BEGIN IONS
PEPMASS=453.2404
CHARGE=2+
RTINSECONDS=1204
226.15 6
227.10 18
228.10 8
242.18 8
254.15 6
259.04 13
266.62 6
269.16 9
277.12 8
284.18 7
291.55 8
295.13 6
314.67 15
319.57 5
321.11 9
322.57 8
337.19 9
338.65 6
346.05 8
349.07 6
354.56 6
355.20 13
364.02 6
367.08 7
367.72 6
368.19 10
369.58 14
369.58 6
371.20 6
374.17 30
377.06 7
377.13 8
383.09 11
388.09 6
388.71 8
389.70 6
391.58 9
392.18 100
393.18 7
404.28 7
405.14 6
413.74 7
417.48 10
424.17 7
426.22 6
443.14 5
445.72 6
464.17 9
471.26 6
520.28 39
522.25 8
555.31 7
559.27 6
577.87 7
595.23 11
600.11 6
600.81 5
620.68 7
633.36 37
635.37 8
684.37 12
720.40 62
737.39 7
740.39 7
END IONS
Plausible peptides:
1. GGASLKPEF - 0.98
Modifications: none | Molecular formula: C41H64N10O13 | Mass error: +0.9 ppm | Explained intensity: 48% | Backbone bonds with an ion: 6 of 8 | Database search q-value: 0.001 | Protein's organism: Mus musculus
Peaks accounted for: y2 at 295.13; y3 at 392.18; y4 at 520.28; y5 at 633.36; y6 at 720.40; b8 at 740.39; y2-H2O at 277.12; y3-H2O at 374.17; b5-H2O at 368.19; internal PE at 227.10; internal LK at 242.18; internal KPE-H2O at 337.19; internal KPE at 355.20

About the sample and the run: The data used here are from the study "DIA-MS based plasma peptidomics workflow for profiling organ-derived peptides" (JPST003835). Sample source (organism): Mus musculus. The study builds a DIA-MS peptidomics workflow for mouse plasma, using organ-derived peptides to make empirical spectral libraries. Peptide extracts from plasma and eleven organs were acquired by DDA and DIA, used to build libraries, and then applied to plasma DIA data. Endogenous peptide extraction from mouse plasma (6 µL equivalent) and organs (400 µg equivalent); timsTOF HT LC-MS with DDA and DIA acquisition; some liver DDA runs compare precursor charge ranges 1-5 and 2-5. Conditions of this sample: material: plasma; extract: endogenous peptide extract. The peptides were not produced by a protease digestion step. The instrument in this experiment was timsTOF HT.